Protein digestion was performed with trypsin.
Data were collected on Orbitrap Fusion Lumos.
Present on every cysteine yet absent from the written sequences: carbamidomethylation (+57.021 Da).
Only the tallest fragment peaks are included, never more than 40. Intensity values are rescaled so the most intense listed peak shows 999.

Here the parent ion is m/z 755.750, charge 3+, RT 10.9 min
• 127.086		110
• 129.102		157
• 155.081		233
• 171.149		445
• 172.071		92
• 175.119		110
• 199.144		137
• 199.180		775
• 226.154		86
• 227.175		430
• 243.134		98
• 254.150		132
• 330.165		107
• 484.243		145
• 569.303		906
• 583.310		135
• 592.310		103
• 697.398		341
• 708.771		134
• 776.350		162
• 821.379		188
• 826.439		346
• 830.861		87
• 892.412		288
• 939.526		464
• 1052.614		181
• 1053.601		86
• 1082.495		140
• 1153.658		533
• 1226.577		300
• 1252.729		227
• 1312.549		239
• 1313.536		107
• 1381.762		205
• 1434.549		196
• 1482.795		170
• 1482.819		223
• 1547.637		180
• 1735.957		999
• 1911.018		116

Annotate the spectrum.
ion	m/z
y1 +R	175.119
y5	569.303
y6 +K	697.398
y7 +E	826.439
y8 +I	939.526
y9 +I	1052.614
y10 +T	1153.658
y11 +V	1252.729
y12 +E	1381.762
y13 +T	1482.819
y16 +PGV	1735.957
b2 +IL	227.175
a2	199.180
internal-PG-CO	127.086
internal-PG	155.081
internal-KP	226.154
internal-LE	243.134
internal-PGV	254.150
internal-LES	330.165
internal-PGVTE	484.243
internal-PGVTEV	583.310

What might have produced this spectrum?
ILESSPGVTEVTIIEKPPAER
Match confidence: 99%
Other candidates: nothing close

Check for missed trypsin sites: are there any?
There are none.

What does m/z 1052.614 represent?
The annotation at m/z 1052.614 is y9, which stands for the last 9 residues (IIEKPPAER), charge 1+.